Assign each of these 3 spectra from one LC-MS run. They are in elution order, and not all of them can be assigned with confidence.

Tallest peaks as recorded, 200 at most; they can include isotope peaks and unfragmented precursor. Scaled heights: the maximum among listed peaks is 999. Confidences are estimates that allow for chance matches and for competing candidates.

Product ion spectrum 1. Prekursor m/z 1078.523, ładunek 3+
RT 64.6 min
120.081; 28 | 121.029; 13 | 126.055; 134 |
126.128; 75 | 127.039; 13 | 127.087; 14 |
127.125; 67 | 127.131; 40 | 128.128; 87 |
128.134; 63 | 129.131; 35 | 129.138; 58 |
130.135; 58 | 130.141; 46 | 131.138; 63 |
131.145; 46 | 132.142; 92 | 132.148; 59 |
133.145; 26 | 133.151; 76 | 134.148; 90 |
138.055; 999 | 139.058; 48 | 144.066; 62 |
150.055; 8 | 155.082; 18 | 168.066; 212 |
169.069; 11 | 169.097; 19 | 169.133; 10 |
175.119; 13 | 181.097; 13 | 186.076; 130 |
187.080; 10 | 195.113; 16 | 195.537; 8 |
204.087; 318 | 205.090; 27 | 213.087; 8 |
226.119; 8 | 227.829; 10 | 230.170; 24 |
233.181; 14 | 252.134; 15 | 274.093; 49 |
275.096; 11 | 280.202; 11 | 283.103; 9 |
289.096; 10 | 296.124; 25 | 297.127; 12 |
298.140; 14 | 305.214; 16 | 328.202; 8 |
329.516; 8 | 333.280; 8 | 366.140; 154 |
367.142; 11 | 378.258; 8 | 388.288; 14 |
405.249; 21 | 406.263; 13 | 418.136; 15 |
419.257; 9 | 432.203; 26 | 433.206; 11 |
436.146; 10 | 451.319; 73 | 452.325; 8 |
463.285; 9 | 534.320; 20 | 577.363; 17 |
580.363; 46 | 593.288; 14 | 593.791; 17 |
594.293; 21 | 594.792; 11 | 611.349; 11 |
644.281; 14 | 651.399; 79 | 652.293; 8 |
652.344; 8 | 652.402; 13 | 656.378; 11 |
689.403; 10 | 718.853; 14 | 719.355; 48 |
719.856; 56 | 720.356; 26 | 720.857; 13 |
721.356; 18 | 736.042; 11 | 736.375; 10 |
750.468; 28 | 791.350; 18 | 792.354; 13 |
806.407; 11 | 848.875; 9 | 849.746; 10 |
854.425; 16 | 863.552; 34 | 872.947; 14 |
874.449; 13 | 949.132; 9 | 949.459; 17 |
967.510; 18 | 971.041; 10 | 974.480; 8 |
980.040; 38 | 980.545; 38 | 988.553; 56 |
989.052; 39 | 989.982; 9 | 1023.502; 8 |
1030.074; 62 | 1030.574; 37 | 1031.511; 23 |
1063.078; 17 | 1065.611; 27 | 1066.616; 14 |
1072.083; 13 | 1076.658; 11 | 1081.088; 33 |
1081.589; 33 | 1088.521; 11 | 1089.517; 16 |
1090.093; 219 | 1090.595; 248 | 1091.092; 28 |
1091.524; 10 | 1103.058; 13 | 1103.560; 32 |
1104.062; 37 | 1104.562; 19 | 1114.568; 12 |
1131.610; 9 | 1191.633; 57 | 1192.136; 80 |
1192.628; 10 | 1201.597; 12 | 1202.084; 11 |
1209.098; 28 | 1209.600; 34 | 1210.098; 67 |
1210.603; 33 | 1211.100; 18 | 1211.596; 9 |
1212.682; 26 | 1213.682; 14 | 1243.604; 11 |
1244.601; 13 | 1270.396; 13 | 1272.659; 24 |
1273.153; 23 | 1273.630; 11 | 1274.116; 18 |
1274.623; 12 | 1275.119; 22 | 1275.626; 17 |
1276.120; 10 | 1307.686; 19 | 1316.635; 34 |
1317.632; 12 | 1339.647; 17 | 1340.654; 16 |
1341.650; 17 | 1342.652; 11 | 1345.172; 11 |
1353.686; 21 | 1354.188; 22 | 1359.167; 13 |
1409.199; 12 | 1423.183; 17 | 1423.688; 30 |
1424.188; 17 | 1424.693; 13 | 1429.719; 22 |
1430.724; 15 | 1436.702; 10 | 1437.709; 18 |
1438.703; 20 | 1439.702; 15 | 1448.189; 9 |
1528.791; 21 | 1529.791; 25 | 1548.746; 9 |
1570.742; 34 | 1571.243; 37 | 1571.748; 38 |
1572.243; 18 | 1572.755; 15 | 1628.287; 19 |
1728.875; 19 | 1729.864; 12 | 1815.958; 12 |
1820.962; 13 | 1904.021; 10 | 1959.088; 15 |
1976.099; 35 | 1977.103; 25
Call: (+304.21)-N(+1257.45)MTLFSDLVAEK(+304.21) (90%)
Mods: a TMTpro tag on the N-terminus, an N-glycan of composition HexNAc3Hex4 on N1 and a TMTpro tag on K12
Cleavages seen: 7 of 11
Annotated peaks: 451.319 y1 | 580.363 y2 | 651.399 y3 | 750.468 y4 | 863.552 y5 | 1065.611 y7 | 1212.682 y8 | 138.055 oxonium HexNAc fragment | 144.066 oxonium HexNAc fragment | 168.066 oxonium HexNAc-2H2O | 186.076 oxonium HexNAc-H2O | 204.087 oxonium HexNAc | 366.140 oxonium HexHexNAc | 988.553 Y0++ | 1090.093 Y1++ | 1191.633 Y2++ | 1272.659 Y3++ | 1353.686 Y4++ | 1976.099 Y0 | 120.081 F immonium | 305.214 cleaved tag | 126.128 reporter ion | 127.125 reporter ion | 127.131 reporter ion | 128.128 reporter ion | 128.134 reporter ion | 129.131 reporter ion | 129.138 reporter ion | 130.135 reporter ion | 130.141 reporter ion | 131.138 reporter ion | 131.145 reporter ion | 132.142 reporter ion | 132.148 reporter ion | 133.145 reporter ion | 133.151 reporter ion | 134.148 reporter ion | 139.058 oxonium HexNAc fragment M+1 | 169.069 oxonium HexNAc-2H2O M+1 | 187.080 oxonium HexNAc-H2O M+1 | 205.090 oxonium HexNAc M+1 | 367.142 oxonium HexHexNAc M+1 | 452.325 y1 M+1 | 652.402 y3 M+1 | 989.052 Y0++ M+1 | 1066.616 y7 M+1 | 1090.595 Y1++ M+1 | 1091.092 Y1++ M+2 | 1192.136 Y2++ M+1 | 1192.628 Y2++ M+2 | 1213.682 y8 M+1 | 1273.153 Y3++ M+1 | 1354.188 Y4++ M+1 | 1977.103 Y0 M+1

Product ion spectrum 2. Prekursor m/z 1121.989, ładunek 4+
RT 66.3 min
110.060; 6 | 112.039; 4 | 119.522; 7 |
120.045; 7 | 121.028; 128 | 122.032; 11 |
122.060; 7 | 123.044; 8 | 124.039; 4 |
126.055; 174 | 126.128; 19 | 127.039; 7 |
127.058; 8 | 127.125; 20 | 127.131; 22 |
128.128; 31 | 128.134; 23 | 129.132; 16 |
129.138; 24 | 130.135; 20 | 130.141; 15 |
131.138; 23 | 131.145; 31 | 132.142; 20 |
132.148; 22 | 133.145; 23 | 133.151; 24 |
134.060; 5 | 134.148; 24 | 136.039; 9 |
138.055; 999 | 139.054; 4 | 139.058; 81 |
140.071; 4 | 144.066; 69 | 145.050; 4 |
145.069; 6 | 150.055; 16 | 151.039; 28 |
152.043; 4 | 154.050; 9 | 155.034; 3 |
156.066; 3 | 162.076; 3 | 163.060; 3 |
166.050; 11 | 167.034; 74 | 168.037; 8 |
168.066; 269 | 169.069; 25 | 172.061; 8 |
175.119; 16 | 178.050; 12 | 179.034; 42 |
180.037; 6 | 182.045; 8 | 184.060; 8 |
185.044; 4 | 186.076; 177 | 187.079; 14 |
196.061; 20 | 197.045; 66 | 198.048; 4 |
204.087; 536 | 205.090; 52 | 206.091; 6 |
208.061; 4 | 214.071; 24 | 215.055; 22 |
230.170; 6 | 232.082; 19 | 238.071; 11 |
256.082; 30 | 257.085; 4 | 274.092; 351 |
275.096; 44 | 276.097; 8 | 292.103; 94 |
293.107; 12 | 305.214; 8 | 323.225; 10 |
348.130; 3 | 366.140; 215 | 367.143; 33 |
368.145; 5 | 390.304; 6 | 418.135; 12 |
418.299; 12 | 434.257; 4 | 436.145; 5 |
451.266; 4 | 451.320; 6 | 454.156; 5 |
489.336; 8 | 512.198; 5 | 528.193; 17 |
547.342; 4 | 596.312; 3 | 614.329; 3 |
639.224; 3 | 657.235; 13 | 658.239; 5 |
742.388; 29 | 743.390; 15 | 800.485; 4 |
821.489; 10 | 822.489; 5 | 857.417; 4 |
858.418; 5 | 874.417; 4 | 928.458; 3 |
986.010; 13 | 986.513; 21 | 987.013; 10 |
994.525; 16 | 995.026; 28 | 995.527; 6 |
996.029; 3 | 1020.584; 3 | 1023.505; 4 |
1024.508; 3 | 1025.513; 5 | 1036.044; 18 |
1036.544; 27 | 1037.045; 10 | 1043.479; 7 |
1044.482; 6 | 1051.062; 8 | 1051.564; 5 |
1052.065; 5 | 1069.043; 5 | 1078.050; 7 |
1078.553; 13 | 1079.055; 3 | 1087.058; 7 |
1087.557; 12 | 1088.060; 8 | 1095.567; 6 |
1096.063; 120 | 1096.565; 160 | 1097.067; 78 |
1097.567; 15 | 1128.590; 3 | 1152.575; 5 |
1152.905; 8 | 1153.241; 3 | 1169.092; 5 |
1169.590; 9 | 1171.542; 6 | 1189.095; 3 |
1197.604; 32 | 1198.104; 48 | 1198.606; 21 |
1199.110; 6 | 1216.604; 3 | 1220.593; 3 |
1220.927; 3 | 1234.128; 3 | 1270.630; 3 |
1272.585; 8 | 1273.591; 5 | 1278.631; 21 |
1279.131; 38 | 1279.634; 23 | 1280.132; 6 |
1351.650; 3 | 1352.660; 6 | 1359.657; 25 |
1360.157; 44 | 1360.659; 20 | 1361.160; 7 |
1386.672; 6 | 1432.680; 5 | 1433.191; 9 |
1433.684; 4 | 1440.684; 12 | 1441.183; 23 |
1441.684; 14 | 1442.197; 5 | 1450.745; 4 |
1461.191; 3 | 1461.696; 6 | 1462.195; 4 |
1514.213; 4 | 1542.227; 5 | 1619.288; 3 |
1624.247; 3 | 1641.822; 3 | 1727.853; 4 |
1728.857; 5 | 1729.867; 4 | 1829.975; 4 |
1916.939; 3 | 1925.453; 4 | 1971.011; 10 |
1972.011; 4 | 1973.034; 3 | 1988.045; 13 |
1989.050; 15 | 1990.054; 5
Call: (+304.21)-LAN(+2495.87)LTQGEDQYYLR isolated at M+1 (90%)
Mods: a TMTpro tag on the N-terminus and an N-glycan of composition HexNAc4Hex5NeuAc3 on N3
Cleavages seen: 3 of 13
Annotated peaks: 175.119 y1 | 742.388 y5 | 418.299 b1 | 138.055 oxonium HexNAc fragment | 144.066 oxonium HexNAc fragment | 168.066 oxonium HexNAc-2H2O | 186.076 oxonium HexNAc-H2O | 204.087 oxonium HexNAc | 274.092 oxonium NeuAc-H2O | 292.103 oxonium NeuAc | 366.140 oxonium HexHexNAc | 528.193 oxonium Hex2HexNAc | 657.235 oxonium HexHexNAcNeuAc | 994.525 Y0++ | 1096.063 Y1++ | 1197.604 Y2++ | 1278.631 Y3++ | 1359.657 Y4++ | 1440.684 Y5++ | 1988.045 Y0 | 305.214 cleaved tag | 126.128 reporter ion | 127.125 reporter ion | 127.131 reporter ion | 128.128 reporter ion | 128.134 reporter ion | 129.132 reporter ion | 129.138 reporter ion | 130.135 reporter ion | 130.141 reporter ion | 131.138 reporter ion | 131.145 reporter ion | 132.142 reporter ion | 132.148 reporter ion | 133.145 reporter ion | 133.151 reporter ion | 134.148 reporter ion | 139.058 oxonium HexNAc fragment M+1 | 145.069 oxonium HexNAc fragment M+1 | 169.069 oxonium HexNAc-2H2O M+1 | 187.079 oxonium HexNAc-H2O M+1 | 205.090 oxonium HexNAc M+1 | 206.091 oxonium HexNAc M+2 | 275.096 oxonium NeuAc-H2O M+1 | 276.097 oxonium NeuAc-H2O M+2 | 293.107 oxonium NeuAc M+1 | 367.143 oxonium HexHexNAc M+1 | 368.145 oxonium HexHexNAc M+2 | 658.239 oxonium HexHexNAcNeuAc M+1 | 743.390 y5 M+1 | 995.026 Y0++ M+1 | 995.527 Y0++ M+2 | 996.029 Y0++ M+3 | 1096.565 Y1++ M+1 | 1097.067 Y1++ M+2 | 1097.567 Y1++ M+3 | 1198.104 Y2++ M+1 | 1198.606 Y2++ M+2 | 1199.110 Y2++ M+3 | 1279.131 Y3++ M+1 | 1279.634 Y3++ M+2 | 1280.132 Y3++ M+3 | 1360.157 Y4++ M+1 | 1360.659 Y4++ M+2 | 1361.160 Y4++ M+3 | 1441.183 Y5++ M+1 | 1441.684 Y5++ M+2 | 1442.197 Y5++ M+3 | 1989.050 Y0 M+1 | 1990.054 Y0 M+2

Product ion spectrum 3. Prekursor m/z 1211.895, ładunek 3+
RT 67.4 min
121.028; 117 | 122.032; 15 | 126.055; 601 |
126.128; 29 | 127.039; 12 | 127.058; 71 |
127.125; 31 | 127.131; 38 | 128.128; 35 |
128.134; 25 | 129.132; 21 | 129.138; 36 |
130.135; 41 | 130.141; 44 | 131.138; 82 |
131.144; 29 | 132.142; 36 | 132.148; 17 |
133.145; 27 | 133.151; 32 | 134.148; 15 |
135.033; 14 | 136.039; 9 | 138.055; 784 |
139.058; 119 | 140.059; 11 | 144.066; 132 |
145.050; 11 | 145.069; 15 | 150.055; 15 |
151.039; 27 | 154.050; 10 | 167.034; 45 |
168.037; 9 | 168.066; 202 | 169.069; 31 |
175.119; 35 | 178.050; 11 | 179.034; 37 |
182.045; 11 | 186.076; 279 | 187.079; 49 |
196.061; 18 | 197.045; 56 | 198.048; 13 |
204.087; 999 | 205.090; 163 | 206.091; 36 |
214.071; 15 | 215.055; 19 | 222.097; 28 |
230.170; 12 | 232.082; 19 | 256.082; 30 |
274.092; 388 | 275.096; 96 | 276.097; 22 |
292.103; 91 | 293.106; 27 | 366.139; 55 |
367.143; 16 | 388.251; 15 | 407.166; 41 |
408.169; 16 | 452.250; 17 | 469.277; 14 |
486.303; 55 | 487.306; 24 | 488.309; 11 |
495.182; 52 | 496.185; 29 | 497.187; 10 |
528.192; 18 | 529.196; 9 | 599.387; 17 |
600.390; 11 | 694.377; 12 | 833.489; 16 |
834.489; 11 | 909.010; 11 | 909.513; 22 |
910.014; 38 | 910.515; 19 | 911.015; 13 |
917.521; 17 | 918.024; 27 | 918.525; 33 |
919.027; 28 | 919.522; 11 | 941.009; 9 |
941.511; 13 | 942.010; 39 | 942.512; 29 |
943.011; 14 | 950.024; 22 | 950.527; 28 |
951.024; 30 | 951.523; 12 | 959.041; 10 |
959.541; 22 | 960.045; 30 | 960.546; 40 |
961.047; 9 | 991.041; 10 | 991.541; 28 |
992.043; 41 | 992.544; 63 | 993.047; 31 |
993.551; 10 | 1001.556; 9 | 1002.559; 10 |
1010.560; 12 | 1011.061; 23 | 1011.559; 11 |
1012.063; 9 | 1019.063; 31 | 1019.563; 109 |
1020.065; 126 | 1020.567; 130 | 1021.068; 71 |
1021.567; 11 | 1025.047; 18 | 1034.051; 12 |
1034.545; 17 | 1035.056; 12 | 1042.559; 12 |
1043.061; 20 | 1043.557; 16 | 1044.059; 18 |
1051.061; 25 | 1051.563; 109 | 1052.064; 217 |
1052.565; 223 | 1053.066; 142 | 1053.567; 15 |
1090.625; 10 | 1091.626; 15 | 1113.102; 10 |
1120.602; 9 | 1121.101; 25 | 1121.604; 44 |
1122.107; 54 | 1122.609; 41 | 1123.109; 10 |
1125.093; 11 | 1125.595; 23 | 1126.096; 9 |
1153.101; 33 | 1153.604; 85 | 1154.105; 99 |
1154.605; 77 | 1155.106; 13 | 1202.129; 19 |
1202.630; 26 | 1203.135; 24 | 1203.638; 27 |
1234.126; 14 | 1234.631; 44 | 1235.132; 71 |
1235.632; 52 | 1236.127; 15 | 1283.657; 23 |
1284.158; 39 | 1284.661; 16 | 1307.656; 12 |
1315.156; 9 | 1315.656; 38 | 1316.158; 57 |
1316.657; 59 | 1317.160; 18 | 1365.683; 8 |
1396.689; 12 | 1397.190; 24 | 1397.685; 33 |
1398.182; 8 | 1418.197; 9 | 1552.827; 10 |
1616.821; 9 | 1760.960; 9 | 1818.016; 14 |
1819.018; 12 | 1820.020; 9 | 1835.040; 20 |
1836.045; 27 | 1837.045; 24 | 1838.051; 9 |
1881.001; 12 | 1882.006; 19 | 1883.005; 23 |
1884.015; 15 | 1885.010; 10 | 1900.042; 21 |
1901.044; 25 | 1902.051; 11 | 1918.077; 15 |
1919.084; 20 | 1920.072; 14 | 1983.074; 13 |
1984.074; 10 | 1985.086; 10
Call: no peptide assigned

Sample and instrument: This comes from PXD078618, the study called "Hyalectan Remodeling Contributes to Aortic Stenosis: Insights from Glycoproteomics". The biological material was derived from Homo sapiens. The sample: material: aortic valve leaflet; extract: guanidine HCl extract, glycopeptide enriched (HILIC-Z); multiplexed groups: control valve, noncalcified and calcified regions of diseased valve, pooled reference. Digestion protease: trypsin. Fragmentation was carried out by HCD, with Orbitrap Ascend as the instrument.